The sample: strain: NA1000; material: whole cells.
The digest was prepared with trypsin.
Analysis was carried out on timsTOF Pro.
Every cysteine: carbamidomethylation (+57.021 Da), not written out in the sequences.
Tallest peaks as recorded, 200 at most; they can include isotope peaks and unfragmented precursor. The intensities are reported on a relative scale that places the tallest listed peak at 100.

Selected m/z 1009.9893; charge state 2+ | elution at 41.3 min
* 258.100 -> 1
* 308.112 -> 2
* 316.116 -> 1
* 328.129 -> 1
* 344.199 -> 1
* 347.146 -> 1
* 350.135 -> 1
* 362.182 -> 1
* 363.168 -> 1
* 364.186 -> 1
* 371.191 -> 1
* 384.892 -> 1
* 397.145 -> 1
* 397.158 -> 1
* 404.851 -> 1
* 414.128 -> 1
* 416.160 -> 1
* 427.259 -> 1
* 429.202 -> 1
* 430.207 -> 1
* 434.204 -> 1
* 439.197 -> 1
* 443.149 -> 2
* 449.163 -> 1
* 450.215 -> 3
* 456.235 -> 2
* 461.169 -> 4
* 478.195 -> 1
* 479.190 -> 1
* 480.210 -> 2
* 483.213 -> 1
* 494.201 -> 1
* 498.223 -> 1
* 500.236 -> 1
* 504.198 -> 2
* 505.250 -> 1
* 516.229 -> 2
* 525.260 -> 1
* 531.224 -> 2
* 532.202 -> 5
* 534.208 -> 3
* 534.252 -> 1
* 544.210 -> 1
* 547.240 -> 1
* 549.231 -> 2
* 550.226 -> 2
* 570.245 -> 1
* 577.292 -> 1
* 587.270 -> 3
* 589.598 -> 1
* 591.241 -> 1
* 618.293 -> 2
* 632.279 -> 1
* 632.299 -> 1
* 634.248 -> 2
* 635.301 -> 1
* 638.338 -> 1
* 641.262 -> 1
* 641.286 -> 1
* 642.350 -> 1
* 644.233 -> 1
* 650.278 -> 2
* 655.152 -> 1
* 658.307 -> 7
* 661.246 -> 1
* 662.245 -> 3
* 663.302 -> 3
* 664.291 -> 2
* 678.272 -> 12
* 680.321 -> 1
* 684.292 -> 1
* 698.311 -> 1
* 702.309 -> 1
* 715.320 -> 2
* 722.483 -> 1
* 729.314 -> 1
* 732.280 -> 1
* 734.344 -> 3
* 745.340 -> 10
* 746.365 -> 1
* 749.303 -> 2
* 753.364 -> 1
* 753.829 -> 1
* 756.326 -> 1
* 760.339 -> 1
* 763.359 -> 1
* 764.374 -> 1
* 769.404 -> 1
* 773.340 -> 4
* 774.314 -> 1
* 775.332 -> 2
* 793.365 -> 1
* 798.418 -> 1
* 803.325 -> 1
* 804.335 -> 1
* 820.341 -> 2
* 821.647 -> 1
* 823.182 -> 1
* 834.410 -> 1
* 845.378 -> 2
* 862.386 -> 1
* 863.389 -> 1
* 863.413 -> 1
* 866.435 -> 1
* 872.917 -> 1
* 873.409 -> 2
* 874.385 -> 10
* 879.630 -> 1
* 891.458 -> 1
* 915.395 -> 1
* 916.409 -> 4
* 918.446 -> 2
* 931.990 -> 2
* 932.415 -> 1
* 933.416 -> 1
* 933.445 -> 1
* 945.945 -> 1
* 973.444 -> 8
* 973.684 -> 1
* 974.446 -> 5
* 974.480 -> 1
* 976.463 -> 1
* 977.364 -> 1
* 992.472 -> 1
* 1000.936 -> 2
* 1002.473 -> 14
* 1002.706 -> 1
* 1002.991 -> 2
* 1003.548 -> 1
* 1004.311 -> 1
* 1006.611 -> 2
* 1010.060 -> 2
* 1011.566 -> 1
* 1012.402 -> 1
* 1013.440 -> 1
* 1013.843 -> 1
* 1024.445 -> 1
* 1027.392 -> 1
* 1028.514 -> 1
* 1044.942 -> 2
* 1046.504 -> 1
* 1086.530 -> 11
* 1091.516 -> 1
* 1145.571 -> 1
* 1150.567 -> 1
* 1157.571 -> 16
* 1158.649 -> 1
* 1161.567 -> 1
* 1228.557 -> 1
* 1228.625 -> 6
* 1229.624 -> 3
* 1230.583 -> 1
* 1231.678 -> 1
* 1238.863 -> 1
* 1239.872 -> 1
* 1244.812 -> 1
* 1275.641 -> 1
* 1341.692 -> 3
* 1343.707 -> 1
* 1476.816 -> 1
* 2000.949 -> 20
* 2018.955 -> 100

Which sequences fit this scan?
- QFSDAELAAIVESAHSMGR, fairly high, 90%

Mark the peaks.
450.215 y4; 587.270 y5; 658.307 y6; 745.340 y7; 874.385 y8; 973.444 y9; 1086.530 y10; 1157.571 y11; 1228.625 y12; 1341.692 y13; 945.945 y18²⁺; 363.168 b3; 478.195 b4; 549.231 b5; 678.272 b6; 862.386 b8; 933.445 b9; 1046.504 b10; 1145.571 b11; 570.245 y5-NH3; 641.286 y6-NH3; 863.413 y17-H2O²⁺; 461.169 b4-NH3; 531.224 b5-H2O; 532.202 b5-NH3; 661.246 b6-NH3; 773.340 b7-H2O; 774.314 b7-NH3; 845.378 b8-NH3; 916.409 b9-NH3; 1028.514 b10-H2O; 650.278 a6; 2018.955 parent; 316.116 int. DAE; 350.135 int. FSD; 863.389 b8 iso1; 974.446 y9 iso1; 1229.624 y12 iso1

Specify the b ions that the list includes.
b3, b4, b5, b6, b8, b9, b10 and b11.

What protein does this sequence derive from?
Imidazolonepropionase-related amidohydrolase (CCNA_00302, A0A0H3C5L3), residues 229 to 247.

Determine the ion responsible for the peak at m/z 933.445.
m/z 933.445 is labelled b9, which refers to the first 9 residues (QFSDAELAA), charge 1+.

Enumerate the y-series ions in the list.
y4, y5, y6, y7, y8, y9, y10, y11, y12, y13 and y18.